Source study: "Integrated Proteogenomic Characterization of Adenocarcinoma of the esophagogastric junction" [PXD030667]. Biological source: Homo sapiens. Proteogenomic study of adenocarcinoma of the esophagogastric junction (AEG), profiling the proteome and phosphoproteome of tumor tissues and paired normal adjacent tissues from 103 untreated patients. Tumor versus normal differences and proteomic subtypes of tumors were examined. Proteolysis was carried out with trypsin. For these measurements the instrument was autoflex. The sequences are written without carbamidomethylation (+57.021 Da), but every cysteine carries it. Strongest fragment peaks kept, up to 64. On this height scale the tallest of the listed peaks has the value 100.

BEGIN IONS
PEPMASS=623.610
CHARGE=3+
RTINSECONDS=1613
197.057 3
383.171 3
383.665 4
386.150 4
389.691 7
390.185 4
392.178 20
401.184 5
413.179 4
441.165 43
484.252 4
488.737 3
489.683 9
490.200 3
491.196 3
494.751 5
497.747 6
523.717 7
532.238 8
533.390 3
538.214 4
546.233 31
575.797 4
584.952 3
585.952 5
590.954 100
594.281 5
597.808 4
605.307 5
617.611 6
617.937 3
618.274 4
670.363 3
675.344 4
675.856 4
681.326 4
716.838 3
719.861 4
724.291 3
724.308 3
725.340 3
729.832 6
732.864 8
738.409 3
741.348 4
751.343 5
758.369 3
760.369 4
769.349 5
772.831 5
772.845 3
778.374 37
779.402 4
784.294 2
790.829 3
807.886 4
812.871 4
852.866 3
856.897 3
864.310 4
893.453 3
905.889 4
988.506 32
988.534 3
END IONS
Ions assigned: [(389.691, "y(7)^2"), (392.178, "b(7)-98^2"), (441.165, "b(7)^2"), (494.751, "y(9)^2"), (546.233, "b(9)^2"), (590.954, "parent-98^3"), (594.281, "y(5)"), (617.611, "parent-18^3"), (617.937, "parent-17^3"), (618.274, "parent-17^3 M+1"), (681.326, "y(6)"), (729.832, "b(13)-17^2"), (732.864, "b(14)-98^2"), (760.369, "y(7)-18"), (772.845, "b(14)-18^2"), (778.374, "y(7)"), (790.829, "y(14)-18^2"), (807.886, "y(15)-98^2"), (812.871, "b(15)-98^2"), (852.866, "b(15)-18^2"), (864.310, "b(7)-17"), (988.506, "y(9)")]
Plausible peptides:
1. RNS[Phospho]RDGDPLPSSLSCK (highly likely, 90%)
Elemental formula: C71H122N25O30PS
Calculated mass: 1867.8248 Da
Bonds covered: 4 of 15
Protein match: Diphosphomevalonate decarboxylase (MVD, P53602)